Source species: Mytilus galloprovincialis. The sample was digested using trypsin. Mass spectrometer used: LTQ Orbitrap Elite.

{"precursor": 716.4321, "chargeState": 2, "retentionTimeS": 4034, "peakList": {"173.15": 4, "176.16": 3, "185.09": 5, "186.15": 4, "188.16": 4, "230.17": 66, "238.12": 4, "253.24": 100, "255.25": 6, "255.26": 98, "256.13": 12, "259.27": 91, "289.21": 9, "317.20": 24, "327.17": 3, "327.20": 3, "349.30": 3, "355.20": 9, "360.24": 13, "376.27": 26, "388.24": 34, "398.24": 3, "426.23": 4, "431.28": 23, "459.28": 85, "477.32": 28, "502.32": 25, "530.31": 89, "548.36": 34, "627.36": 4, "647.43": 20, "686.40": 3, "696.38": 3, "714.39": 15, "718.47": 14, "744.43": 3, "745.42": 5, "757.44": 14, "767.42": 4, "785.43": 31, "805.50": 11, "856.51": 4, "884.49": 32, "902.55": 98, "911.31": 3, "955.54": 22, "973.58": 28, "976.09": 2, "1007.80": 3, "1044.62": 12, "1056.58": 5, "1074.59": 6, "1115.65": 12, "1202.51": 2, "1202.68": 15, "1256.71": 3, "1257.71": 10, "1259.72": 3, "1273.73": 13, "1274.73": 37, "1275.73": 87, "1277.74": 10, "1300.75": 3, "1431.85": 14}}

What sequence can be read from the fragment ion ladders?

The 2+ precursor ion, m/z 716.4321, has neutral mass 1430.850 Da.

y series, C-terminal end first, starting from the mass of water plus a proton (19.018):
y1 376.27: +357.25 = K(+229.16)
y2 477.32: +101.05 = T
y3 548.36: +71.04 = A
y4 647.43: +99.07 = V
y5 718.47: +71.04 = A
y6 805.50: +87.03 = S
y7 902.55: +97.05 = P
y8 973.58: +71.03 = A
y9 1044.62: +71.04 = A
y10 1115.65: +71.03 = A
Step from the last y ion to MH+: 316.21 = S with the terminal +229.16

The b series is read from the N-terminus and starts from a proton (1.007):
b1 317.20: +316.19 = S with the terminal +229.16
b2 388.24: +71.04 = A
b3 459.28: +71.04 = A
b4 530.31: +71.03 = A
b5 627.36: +97.05 = P
b6 714.39: +87.03 = S
b7 785.43: +71.04 = A
b9 955.54: +170.11 = possibly A + V, or G + L/I (order not shown)
b10 1056.58: +101.04 = T
From: last b ion; to: whole peptide (MH+ - H2O); difference: 357.27 = K(+229.16)

The peptide assignment is (+229.16)-SAAAPSAVATK(+229.16), for which the calculated mass is 1430.850 Da.

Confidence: 0.99
Peak assignments:
ion	m/z
y(1)	376.27
y(2)	477.32
y(3)	548.36
y(4)	647.43
y(5)	718.47
y(6)	805.50
y(7)	902.55
y(8)	973.58
y(9)	1044.62
y(10)	1115.65
b(1)	317.20
b(2)	388.24
b(3)	459.28
b(4)	530.31
b(5)	627.36
b(6)	714.39
b(7)	785.43
b(9)	955.54
b(10)	1056.58
b(7)-H2O	767.42
a(1)	289.21
a(2)	360.24
a(3)	431.28
a(4)	502.32
a(6)	686.40
a(7)	757.44
parent	1431.85
PS internal	185.09
APS-H2O internal	238.12
APS internal	256.13
AAPS internal	327.17
PSAV internal	355.20
PSAVA internal	426.23
intact tag	230.17